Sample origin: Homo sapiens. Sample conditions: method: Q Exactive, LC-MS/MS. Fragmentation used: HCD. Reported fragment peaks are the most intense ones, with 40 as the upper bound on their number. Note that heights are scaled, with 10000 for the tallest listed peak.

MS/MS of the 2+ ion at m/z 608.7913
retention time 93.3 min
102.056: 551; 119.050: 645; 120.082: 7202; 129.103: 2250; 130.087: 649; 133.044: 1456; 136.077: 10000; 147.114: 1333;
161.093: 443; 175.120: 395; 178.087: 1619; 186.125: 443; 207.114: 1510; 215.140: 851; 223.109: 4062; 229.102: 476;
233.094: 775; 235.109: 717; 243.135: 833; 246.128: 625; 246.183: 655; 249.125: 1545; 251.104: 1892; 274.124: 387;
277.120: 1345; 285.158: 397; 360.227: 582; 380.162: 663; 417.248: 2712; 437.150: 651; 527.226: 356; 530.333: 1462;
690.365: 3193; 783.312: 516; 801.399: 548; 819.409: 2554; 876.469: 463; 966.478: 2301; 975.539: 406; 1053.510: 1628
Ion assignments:
  147.114 y1 +K
  246.183 y2 +V
  360.227 y3 +N
  417.248 y4 +G
  530.333 y5 +I
  690.365 y6 +C[Carbamidomethyl]
  819.409 y7 +E
  966.478 y8 +F
  1053.510 y9 +S
  251.104 b2 +YS
  129.103 y1-H2O
  130.087 y1-NH3
  801.399 y7-H2O
  233.094 b2-H2O
  380.162 b3-H2O
  223.109 a2
  207.114 int. SF-CO
  235.109 int. SF
  246.128 int. C[Carbamidomethyl]I-CO
  249.125 int. FE-CO
  274.124 int. C[Carbamidomethyl]I
  277.120 int. FE
  285.158 int. IGN
  437.150 int. FEC[Carbamidomethyl]
  102.056 immonium E
  120.082 immonium F
  133.044 immonium C(cam)
  136.077 immonium Y
Hits:
* YSFEC[Carbamidomethyl]IGNVK - 99%
Chemical formula: C54H81N13O17S; Theoretical neutral mass: 1215.5594 Da; Precursor error: +7.1 ppm; Taxon: Homo sapiens; Residues whose order the peaks leave open: none